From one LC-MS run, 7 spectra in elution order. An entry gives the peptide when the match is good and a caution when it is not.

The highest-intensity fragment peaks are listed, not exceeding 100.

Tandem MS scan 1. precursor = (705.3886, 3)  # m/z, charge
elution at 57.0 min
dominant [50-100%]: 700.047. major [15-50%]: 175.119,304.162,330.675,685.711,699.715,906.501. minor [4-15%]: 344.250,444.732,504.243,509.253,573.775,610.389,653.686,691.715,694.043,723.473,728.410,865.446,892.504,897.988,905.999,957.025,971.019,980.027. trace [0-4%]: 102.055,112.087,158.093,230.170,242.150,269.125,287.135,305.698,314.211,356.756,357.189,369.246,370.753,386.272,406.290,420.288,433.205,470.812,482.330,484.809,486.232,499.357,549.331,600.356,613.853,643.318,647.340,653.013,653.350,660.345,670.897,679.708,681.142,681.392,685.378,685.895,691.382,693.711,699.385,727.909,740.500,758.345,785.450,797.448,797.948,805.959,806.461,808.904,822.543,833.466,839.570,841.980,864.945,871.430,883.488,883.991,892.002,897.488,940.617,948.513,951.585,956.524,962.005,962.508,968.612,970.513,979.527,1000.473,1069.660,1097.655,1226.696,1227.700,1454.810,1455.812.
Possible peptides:
1. [+229.1629]-RIQLVEEELDRAQ[+0.9840]ER | very strong
PTMs: a TMT 6/10/11-plex tag on the N-terminus and deamidation on Q13
Calculated mass: 2113.1330 Da
Cleavages seen: 13 of 14
Residues whose order the peaks leave open: L9-D10
Fragment matches: E immonium 102.06 | R-NH3 immonium 112.09 | y1-NH3+ 158.09 | y1+ 175.12 | intact tag 230.17 | internal IQ 242.15 | y2-NH3+ 287.14 | y2+ 304.16 | b3-NH3++ 305.70 | b3++ 314.21 | y5++ 330.68 | internal RAQ[+0.9840] 357.19 | b4++ 370.75 | b1+ 386.27 | b5++ 420.29 | y3+ 433.21 | y7++ 444.73 | b2-NH3+ 482.33 | b6++ 484.81 | y4-H2O+ 486.23 | b2+ 499.36 | y4+ 504.24 | y8++ 509.25 | b7++ 549.33 | y9++ 573.78 | b3-NH3+ 610.39 | b8++ 613.85 | y5-NH3+ 643.32 | y5+ 660.35 | precursor-H2O+++ 699.39 | precursor-NH3+++ 699.72 | b4-NH3+ 723.47 | b10++ 727.91 | b10++ isotope 728.41 | b4+ 740.50 | y6-NH3+ 758.35 | b11-NH3++ 797.45 | b11-NH3++ isotope 797.95 | b11++ 805.96 | b5-NH3+ 822.54 | b5+ 839.57 | y14++ 864.95 | y7-NH3+ 871.43 | b13-NH3++ 897.49 | b13++ 906.00 | a6+ 940.62 | b6-NH3+ 951.59 | b14-NH3++ 962.01 | b14-NH3++ isotope 962.51 | b6+ 968.61 | b14++ 970.51 | y8-NH3+ 1000.47 | a7+ 1069.66 | b7+ 1097.66 | b8+ 1226.70 | b8+ isotope 1227.70 | b10+ 1454.81 | b10+ isotope 1455.81

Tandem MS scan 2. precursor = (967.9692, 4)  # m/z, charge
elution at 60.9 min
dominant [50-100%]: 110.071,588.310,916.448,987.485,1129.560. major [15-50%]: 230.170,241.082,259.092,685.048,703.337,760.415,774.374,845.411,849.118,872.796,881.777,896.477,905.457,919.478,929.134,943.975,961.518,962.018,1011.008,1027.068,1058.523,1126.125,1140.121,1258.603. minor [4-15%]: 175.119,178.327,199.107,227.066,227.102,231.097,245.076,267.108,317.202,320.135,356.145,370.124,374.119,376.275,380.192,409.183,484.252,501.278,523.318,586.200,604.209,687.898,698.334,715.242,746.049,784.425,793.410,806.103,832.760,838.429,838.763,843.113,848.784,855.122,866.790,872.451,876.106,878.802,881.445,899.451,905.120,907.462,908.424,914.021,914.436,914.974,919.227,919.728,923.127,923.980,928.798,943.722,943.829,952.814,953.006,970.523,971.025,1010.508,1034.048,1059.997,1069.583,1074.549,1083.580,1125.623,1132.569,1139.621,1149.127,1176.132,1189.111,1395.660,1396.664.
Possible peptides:
1. [+229.1629]-SPLRT[+79.9663]SLASLRS[+79.9663]EQSN[+0.9840]GSVLHEAAAAAADSPAGTR | very weak
2. [+229.1629]-S[+79.9663]PLRTS[+79.9663]LASLRSEQSNGSVLHEAAAAAADSPAGTR picked at isotope +1 | very weak
3. [+229.1629]-S[+79.9663]PLRTSLASLRS[+79.9663]EQSNGSVLHEAAAAAADSPAGTR picked at isotope +1 | very weak
Fragment matches, taking the likeliest candidate: H immonium 110.07 | y1+ 175.12 | intact tag 230.17 | b1+ 317.20 | internal LHE 380.19 | internal HEAA 409.18 | y5-NH3+ 484.25 | y5+ 501.28 | y6+ 588.31 | y15++ 698.33 | y7+ 703.34 | y8+ 774.37 | y9+ 845.41 | y10+ 916.45 | y11+ 987.49 | b16-H3PO4++ 1010.51 | b16-H3PO4++ isotope 1011.01 | y12+ 1058.52 | y13+ 1129.56 | y14+ 1258.60 | y15+ 1395.66 | y15+ isotope 1396.66

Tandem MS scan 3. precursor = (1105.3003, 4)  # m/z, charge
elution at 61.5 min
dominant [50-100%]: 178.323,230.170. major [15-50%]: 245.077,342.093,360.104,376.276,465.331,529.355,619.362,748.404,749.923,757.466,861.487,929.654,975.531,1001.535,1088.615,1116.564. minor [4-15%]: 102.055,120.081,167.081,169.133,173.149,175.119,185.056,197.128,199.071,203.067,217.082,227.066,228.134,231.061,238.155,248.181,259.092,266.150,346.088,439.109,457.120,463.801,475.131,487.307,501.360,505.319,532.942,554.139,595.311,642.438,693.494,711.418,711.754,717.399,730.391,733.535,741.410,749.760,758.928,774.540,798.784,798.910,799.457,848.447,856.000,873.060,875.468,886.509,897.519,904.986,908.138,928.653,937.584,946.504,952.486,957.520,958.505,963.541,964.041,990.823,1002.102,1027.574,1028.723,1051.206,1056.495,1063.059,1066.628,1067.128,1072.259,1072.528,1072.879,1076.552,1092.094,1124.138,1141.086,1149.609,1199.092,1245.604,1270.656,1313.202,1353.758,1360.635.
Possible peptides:
1. [+229.1629]-K[+229.1629]RNS[+79.9663]LESQDVLTNQEDGPSISES[+79.9663]PVLNIENEK[+229.1629] picked at isotope +1 | weak
2. [+229.1629]-K[+229.1629]RNSLES[+79.9663]QDVLTNQEDGPSISES[+79.9663]PVLNIENEK[+229.1629] picked at isotope +1 | very weak
3. [+229.1629]-K[+229.1629]RNS[+79.9663]LESQDVLTNQEDGPS[+79.9663]ISESPVLNIENEK[+229.1629] picked at isotope +1 | very weak
4. [+229.1629]-K[+229.1629]RNS[+79.9663]LESQDVLTNQEDGPSIS[+79.9663]ESPVLNIENEK[+229.1629] picked at isotope +1 | very weak
Fragment matches, taking the likeliest candidate: E immonium 102.06 | intact tag 230.17 | y1+ 376.28 | b4-H3PO4++ 463.80 | y2-H2O+ 487.31 | y2+ 505.32 | b9+++ 532.94 | y3+ 619.36 | y4-H2O+ 730.39 | y4+ 748.40 | b9-H3PO4++ 749.92 | b9++ 798.91 | b10-H3PO4++ 799.46 | b10++ 848.45 | b11-H3PO4++ 856.00 | y5+ 861.49 | b11++ 904.99 | b12-H2O++ 946.50 | y6-H2O+ 957.52 | y6-NH3+ 958.51 | b13-H3PO4++ 963.54 | b13-H3PO4++ isotope 964.04 | y6+ 975.53 | b14-H3PO4++ 1027.57 | y7+ 1088.62 | b15-H3PO4++ 1092.09 | b15++ 1141.09 | b16-H3PO4++ 1149.61 | y10-H3PO4+ 1353.76

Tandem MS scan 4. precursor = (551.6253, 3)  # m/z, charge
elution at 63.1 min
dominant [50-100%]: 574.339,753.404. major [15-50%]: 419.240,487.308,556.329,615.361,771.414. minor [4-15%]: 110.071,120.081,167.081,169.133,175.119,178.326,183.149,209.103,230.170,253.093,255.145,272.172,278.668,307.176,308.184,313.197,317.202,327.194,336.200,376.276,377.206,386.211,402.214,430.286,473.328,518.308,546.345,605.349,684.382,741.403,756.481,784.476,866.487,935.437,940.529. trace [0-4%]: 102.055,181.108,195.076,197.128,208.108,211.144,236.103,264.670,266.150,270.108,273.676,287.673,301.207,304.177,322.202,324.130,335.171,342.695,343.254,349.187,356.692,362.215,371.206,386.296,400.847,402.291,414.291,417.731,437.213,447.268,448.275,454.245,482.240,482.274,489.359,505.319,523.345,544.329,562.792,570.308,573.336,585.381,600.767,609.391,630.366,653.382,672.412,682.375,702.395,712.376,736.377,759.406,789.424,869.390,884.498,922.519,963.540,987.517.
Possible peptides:
1. [+229.1629]-SLGSPLSS[+79.9663]PVFPR | strong
2. [+229.1629]-SLGSPLS[+79.9663]SPVFPR | very weak
PTMs: a TMT 6/10/11-plex tag on the N-terminus and phosphorylation on S8
Calculated mass: 1651.8538 Da
Cleavages seen: 10 of 12
Residues whose order the peaks leave open: P5-L6, S7-S8
Fragment matches, taking the likeliest candidate: F immonium 120.08 | internal PV-CO 169.13 | y1+ 175.12 | internal PL-CO 183.15 | internal PV 197.13 | internal PL 211.14 | intact tag 230.17 | y2-NH3+ 255.15 | y2+ 272.17 | y5++ 308.18 | b1+ 317.20 | y6-H3PO4++ 342.70 | y7-H3PO4++ 386.21 | y3-NH3+ 402.21 | a2+ 402.29 | y3+ 419.24 | b2+ 430.29 | b3+ 487.31 | y4+ 518.31 | a4+ 546.35 | b4-H2O+ 556.33 | b4+ 574.34 | y5+ 615.36 | b5-H2O+ 653.38 | y6-H3PO4+ 684.38 | a6+ 756.48 | y7-H3PO4+ 771.41 | b6+ 784.48 | y7+ 869.39 | y8-H3PO4+ 884.50 | b8-H3PO4+ 940.53

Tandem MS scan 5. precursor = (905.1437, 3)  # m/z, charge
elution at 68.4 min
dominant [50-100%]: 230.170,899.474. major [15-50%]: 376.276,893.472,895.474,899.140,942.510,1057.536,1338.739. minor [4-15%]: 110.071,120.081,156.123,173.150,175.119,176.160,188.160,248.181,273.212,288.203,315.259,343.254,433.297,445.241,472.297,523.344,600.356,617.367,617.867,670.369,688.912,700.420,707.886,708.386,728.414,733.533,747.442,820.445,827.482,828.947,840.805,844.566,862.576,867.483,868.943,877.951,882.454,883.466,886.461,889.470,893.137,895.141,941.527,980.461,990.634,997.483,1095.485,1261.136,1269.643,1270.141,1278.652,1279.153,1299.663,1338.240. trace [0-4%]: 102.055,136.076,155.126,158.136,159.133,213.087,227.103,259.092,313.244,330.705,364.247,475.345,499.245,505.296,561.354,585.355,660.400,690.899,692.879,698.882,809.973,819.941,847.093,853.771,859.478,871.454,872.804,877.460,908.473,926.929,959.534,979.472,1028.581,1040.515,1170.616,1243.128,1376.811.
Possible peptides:
1. [+229.1629]-LEQQVDDLEGSLEQEK[+229.1629]K[+229.1629] with a calcium ion in place of two protons (+37.947 Da) (unlocalised) | strong
Fragment matches: E immonium 102.06 | intact tag 230.17 | a1+ 315.26 | b1+ 343.25 | y1+ 376.28 | b2+ 472.30 | b3+ 600.36 | y7++ 660.40 | y8++ 688.91 | a4+ 700.42 | b4+ 728.41 | y2+ 733.53 | y10-H2O++ 819.94 | y10-H2O++ isotope 820.45 | b5+ 827.48 | y10++ 828.95 | y3-H2O+ 844.57 | y3+ 862.58 | y11-H2O++ 877.46 | y11-NH3++ 877.95 | y11++ 886.46 | precursor-H2O+++ 899.14 | precursor-NH3+++ 899.47 | b6+ 942.51 | y4+ 990.63 | b7-NH3+ 1040.52 | b7+ 1057.54 | b8+ 1170.62 | y8+ 1376.81

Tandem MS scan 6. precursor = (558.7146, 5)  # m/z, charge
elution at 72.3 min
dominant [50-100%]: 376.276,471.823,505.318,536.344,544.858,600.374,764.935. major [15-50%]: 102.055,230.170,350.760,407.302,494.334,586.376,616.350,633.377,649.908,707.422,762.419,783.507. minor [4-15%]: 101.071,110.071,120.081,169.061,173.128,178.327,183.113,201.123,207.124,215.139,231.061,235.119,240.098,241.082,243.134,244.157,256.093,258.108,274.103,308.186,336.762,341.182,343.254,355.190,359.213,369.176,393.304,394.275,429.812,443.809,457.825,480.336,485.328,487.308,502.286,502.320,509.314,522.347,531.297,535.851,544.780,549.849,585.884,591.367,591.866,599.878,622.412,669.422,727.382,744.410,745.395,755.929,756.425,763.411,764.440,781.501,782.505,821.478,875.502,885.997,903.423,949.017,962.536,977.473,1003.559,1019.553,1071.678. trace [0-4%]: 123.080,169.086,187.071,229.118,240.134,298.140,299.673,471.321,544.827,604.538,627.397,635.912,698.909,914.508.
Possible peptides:
1. [+229.1629]-IK[+229.1629]LEQ[+0.9840]QVDDLEGSLEQEK[+229.1629] | strong
2. [+229.1629]-IK[+229.1629]LEQQ[+0.9840]VDDLEGSLEQEK[+229.1629] | very weak
PTMs: a TMT 6/10/11-plex tag on the N-terminus, a TMT 6/10/11-plex tag on K2, deamidation on Q5 and a TMT 6/10/11-plex tag on K18
Calculated mass: 2788.5315 Da
Cleavages seen: 17 of 17
Residues whose order the peaks leave open: none
Fragment matches, taking the likeliest candidate: Q immonium 101.07 | E immonium 102.06 | internal EG-H2O 169.06 | internal SL-CO 173.13 | internal SL-H2O 183.11 | internal EG 187.07 | internal SL 201.12 | internal LE-CO 215.14 | internal DL 229.12 | intact tag 230.17 | internal DD 231.06 | internal LE 243.13 | y2-H2O++ 244.16 | internal EGS-H2O 256.09 | internal Q[+0.9840]Q 258.11 | internal EGS 274.10 | y3-H2O++ 308.19 | b1+ 343.25 | b2++ 350.76 | y1+ 376.28 | b3++ 407.30 | b4++ 471.82 | y2-H2O+ 487.31 | y2+ 505.32 | b5++ 536.34 | b6-H2O++ 591.37 | b6-NH3++ 591.87 | b6++ 600.37 | y3-NH3+ 616.35 | y3+ 633.38 | b7++ 649.91 | b8-NH3++ 698.91 | b8++ 707.42 | y4-H2O+ 744.41 | y4-NH3+ 745.40 | b9-H2O++ 755.93 | b9-NH3++ 756.43 | y4+ 762.42 | b9++ 764.94 | b10++ 821.48 | y5+ 875.50 | b11++ 886.00 | b12++ 914.51 | b13-H2O++ 949.02 | y6+ 962.54 | y7+ 1019.55 | b5+ 1071.68

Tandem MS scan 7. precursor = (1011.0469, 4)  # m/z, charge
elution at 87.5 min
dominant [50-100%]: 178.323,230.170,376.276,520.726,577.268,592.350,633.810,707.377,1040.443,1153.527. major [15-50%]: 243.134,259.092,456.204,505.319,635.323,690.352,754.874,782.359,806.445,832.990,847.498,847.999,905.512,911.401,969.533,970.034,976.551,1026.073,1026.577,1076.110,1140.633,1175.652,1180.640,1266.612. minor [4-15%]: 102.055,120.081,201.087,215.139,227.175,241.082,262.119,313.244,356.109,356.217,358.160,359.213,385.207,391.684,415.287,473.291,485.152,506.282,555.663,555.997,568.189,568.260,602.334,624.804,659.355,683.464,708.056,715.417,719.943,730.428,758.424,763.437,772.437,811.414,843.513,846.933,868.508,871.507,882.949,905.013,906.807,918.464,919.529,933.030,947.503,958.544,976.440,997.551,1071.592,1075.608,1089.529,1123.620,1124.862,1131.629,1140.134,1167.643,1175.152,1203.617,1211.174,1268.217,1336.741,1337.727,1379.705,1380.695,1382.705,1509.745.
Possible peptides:
1. [+229.1629]-Q[+0.9840]FEM[+15.9949]EELILELAAQVLEDK[+229.1629]GVGFGLVDSEK[+229.1629] | very strong
PTMs: a TMT 6/10/11-plex tag on the N-terminus, deamidation on Q1, oxidation on M4, a TMT 6/10/11-plex tag on K19 and a TMT 6/10/11-plex tag on K30
Calculated mass: 4040.1524 Da
Cleavages seen: 25 of 29
Residues whose order the peaks leave open: E10-A12, A13-Q14, G20-V21
Fragment matches: E immonium 102.06 | F immonium 120.08 | internal EL-CO 215.14 | internal LI 227.18 | intact tag 230.17 | internal EE-H2O 241.08 | internal EL 243.13 | internal EE 259.09 | internal GFG 262.12 | internal ELI 356.22 | internal LED 358.16 | b1+ 359.21 | y1+ 376.28 | internal ELAA 385.21 | internal K[+229.1629]G 415.29 | internal DK[+229.1629] 473.29 | y2+ 505.32 | b2+ 506.28 | y3+ 592.35 | internal EDK[+229.1629] 602.33 | b3+ 635.32 | internal EDK[+229.1629]G 659.36 | y4-NH3+ 690.35 | y4+ 707.38 | internal LEDK[+229.1629] 715.42 | b4+ 782.36 | y5+ 806.45 | y12++ 847.50 | y12++ isotope 848.00 | y13++ 905.01 | y13++ isotope 905.51 | b5+ 911.40 | y6+ 919.53 | y7-H2O+ 958.54 | y14++ 969.53 | y14++ isotope 970.03 | b6-CH4SO+ 976.44 | y7+ 976.55 | y15++ 1026.07 | y15++ isotope 1026.58 | b6+ 1040.44 | y16++ 1075.61 | y16++ isotope 1076.11 | b7-CH4SO+ 1089.53 | y8+ 1123.62 | b7+ 1153.53 | y18++ 1175.15 | y9+ 1180.64 | b8+ 1266.61 | y11+ 1336.74 | b9+ 1379.71

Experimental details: Sample origin: Mus musculus. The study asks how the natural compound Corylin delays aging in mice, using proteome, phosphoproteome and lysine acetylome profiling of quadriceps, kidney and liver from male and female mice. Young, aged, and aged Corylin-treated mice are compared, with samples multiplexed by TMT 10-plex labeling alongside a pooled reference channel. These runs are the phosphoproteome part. The proteins had been digested by trypsin. Source instrument: Orbitrap Fusion Lumos.